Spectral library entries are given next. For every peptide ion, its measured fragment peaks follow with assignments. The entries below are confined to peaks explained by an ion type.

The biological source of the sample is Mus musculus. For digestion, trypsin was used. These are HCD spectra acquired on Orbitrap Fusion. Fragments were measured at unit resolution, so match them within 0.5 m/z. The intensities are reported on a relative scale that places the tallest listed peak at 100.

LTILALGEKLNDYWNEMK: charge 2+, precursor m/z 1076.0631
310.2,100 b3-H2O+;
912.8,69 y15++;
494.3,67 b5-H2O+;
278.1,59 y2+;
215.1,57 b2+;
512.3,55 b5+;
870.4,53 y6+;
1099.5,53 y8+;
1052.7,50 b10+;
129.0,49 y1-H2O+;
328.2,47 b3+;
521.3,44 y4+;
1212.6,42 y9+;
441.3,39 b4+;
159.1,39 W immonium;
1213.6,37 y9+ M+1;
820.6,36 y13++;
937.7,36 b16++;
707.3,35 y5+;
1100.5,33 y8+ M+1;
1281.7,33 b12+;
136.1,33 Y immonium;
1340.6,31 y10+
Est. probability: 99%